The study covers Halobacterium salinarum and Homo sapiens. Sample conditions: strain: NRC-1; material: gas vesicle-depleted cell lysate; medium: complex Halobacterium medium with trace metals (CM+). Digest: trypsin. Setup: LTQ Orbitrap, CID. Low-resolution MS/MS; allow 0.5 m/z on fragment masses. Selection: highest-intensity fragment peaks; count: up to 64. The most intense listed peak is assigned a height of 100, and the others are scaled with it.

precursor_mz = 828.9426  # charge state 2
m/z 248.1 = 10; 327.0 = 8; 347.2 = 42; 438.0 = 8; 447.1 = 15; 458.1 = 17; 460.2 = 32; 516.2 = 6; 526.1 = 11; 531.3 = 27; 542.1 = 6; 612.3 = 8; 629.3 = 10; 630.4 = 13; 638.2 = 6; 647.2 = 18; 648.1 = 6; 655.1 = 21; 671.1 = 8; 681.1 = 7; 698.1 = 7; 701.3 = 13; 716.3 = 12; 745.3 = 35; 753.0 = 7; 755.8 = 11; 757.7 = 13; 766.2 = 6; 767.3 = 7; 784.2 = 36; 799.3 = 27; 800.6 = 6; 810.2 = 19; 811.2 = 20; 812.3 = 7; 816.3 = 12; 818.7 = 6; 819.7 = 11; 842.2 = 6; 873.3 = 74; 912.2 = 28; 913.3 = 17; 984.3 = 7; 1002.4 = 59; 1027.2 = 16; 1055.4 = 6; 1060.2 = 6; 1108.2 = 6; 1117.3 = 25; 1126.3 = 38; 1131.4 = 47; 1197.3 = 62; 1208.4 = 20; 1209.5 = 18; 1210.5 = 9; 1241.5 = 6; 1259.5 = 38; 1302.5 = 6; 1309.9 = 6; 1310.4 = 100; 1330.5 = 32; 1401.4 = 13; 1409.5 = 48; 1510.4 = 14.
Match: AAIAAQEEGADVAIVTK (prob. 0.99)
Modifications: none | Calculated monoisotopic mass: 1655.8730 Da | Precursor mass error: -1.4 ppm | Matched intensity: 74% | Bonds covered: 14 of 16 | Source protein: succinate dehydrogenase (sdhA, Q9HQ66) | Protein positions: 18-34 | Taxon: Halobacterium salinarum | Precursor neutral mass: 1655.871 Da | Residues whose order the peaks leave open: T16-K17
Matched peaks:
248.1: y2
347.2: y3
460.2: y4
531.3: y5
745.3: y7
816.3: y8
873.3: y9
1002.4: y10
1131.4: y11
1259.5: y12
1330.5: y13
701.3: y14^2+
757.7: y15^2+
327.0: b4
526.1: b6
655.1: b7
784.2: b8
912.2: b10
1027.2: b11
1126.3: b12
1197.3: b13
1310.4: b14
1409.5: b15
612.3: y6-18
799.3: y8-17
984.3: y10-18
1241.5: y12-18
638.2: b7-17
766.2: b8-18
767.3: b8-17
1108.2: b12-18
630.4: y6 or y12^2+
819.7: p-18^2+
913.3: b10 iso1